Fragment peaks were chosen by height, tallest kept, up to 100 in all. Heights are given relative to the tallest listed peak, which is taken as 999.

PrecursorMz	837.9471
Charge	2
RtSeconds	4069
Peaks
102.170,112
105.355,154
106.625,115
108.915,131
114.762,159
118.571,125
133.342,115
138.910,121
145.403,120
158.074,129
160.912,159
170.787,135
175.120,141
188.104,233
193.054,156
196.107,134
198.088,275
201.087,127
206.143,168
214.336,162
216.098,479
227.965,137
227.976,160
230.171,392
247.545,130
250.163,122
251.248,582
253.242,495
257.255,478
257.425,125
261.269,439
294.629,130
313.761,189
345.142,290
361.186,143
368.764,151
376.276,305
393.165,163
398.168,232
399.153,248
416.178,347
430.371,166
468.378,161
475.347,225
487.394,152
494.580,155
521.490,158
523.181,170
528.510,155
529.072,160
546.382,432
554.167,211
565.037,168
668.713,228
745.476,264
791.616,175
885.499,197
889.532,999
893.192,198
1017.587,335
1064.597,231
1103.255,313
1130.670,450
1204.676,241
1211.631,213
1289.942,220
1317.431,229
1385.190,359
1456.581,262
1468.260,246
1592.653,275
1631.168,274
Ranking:
* NTEAEIQGSQAAVK(tmt): 0.99
Bond coverage: 10 of 13; Species: Mytilus galloprovincialis; Order not fixed by the main ion series: N1-T2, G8-S9, Q10-A11
Fragment annotation:
| m/z | ion |
|---|---|
| 889.532 | y7 |
| 216.098 | b2 |
| 1130.670 | y9 |
| 546.382 | y3 |
| 230.171 | intact tag |
| 416.178 | b4 |
| 1017.587 | y8 |
| 376.276 | y1 |
| 345.142 | b3 |
| 198.088 | b2-18 |
| 745.476 | y5 |
| 399.153 | b4-17 |
| 188.104 | a2 |
| 398.168 | b4-18 |
| 475.347 | y2 |

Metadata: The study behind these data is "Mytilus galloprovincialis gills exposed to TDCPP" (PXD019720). Sample organism: Mytilus galloprovincialis. Experimental condition: run type: fraction series; material: gills; mixed conditions: control, solvent control (acetone) and TDCPP 10 µg/L at 7 and 28 days; extract: high pH reversed-phase peptide fraction; fraction: fraction 1. Protein cleavage by trypsin. Mass spectrometer used: LTQ Orbitrap Elite.